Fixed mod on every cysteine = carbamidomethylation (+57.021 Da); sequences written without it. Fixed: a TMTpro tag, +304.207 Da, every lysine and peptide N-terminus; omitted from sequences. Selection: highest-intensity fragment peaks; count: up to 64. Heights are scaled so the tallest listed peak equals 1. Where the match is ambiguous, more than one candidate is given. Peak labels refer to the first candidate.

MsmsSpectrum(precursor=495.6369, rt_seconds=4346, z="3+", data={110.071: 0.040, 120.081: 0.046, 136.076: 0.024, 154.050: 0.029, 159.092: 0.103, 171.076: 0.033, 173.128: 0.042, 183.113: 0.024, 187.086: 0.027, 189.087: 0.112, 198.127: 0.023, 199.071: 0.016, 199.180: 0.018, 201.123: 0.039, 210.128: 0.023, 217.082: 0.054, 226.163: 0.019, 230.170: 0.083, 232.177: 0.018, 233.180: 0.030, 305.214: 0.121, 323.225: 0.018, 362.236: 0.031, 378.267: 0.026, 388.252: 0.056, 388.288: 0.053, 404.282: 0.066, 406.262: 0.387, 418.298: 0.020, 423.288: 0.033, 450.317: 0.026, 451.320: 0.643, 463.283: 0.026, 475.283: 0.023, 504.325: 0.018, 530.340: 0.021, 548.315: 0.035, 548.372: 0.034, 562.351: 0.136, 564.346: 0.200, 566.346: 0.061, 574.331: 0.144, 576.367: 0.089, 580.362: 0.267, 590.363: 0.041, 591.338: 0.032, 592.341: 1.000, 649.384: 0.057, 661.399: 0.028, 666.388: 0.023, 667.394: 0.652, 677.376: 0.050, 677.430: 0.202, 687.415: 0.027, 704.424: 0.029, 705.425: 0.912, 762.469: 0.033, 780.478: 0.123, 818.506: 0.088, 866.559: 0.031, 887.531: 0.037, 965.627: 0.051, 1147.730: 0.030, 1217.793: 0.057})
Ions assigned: y1 +K 451.320, y1(2+) 226.163, y2 +E 580.362, y3 +S 667.394, y4 +L 780.478, b1 +T 406.262, b2 +W 592.341, b3 +L 705.425, b4 +L 818.506, y2-H2O 562.351, y3-H2O 649.384, y4-H2O 762.469, b2-H2O 574.331, b3-H2O 687.415, b5-H2O 887.531, a1 378.267, a2 564.346, a3 677.430, internal-LS-CO 173.128, internal-LS-H2O 183.113, internal-SE-CO 189.087, internal-SE-H2O 199.071, internal-LS 201.123, internal-SE 217.082, Imm-W 159.092, cleaved tag 305.214
Possible peptides:
1. TWLLSEK, confident
Formula: C57[13C]14H115N11[15N]4O18 | Calculated monoisotopic mass: 1483.8896 Da | Precursor mass error: -0.5 ppm | Share of listed intensity explained: 80% | Bond coverage: 6 of 6 | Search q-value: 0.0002 | Residues whose order the peaks leave open: none

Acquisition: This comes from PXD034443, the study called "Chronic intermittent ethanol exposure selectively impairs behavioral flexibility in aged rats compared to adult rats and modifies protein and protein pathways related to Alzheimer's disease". Sample origin: Rattus norvegicus. Sample details: material: hippocampus; time: young adult (8 weeks old at start); tmt mix: ethanol gavage and water gavage rats; fraction: 16. Enzyme: trypsin. The instrument used was Q Exactive HF.